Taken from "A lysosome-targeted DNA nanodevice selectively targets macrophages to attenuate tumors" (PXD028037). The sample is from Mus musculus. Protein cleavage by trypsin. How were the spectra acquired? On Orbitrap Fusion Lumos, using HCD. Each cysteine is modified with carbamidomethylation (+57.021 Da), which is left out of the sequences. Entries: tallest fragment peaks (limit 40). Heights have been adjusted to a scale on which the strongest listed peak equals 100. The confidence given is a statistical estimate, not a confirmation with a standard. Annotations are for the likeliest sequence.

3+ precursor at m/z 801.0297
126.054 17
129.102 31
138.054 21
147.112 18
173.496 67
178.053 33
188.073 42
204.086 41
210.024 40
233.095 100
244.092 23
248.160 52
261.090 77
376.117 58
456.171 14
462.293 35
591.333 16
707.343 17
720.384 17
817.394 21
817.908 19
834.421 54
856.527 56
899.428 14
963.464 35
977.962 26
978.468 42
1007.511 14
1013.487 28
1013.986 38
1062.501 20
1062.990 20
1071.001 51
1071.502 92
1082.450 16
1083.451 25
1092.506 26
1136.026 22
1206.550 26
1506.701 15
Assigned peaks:
- y1 +K, 147.112
- y2 +T, 248.160
- y4 +TI, 462.293
- y5 +E, 591.333
- y6 +E, 720.384
- y7 +N, 834.421
- y8 +E, 963.464
- y9 +E, 1092.506
- y10 +N, 1206.550
- y14^2, 817.394
- y17^2 +GTY, 977.962
- y18^2 +A, 1013.487
- y19^2 +D, 1071.001
- b2 +ME, 261.090
- b3 +D, 376.117
- b10, 1082.450
- y1-H2O, 129.102
- y19-NH3^2, 1062.501
- a2, 233.095
- int. NE, 244.092
- y17^2+i, 978.468
- y18^2+i, 1013.986
- y19^2+i, 1071.502
Best candidate: MEDAGTYKADINEENEETITK
Probability: 0.99
Formula: C99H157N25O42S
Theoretical neutral mass: 2400.0639 Da
Precursor mass error: +1.4 ppm
Bonds covered: 14 of 20
Precursor neutral mass: 2400.067 Da
Stretches of unproven order: M1-E2, G5-Y7, K8-D10, T18-I19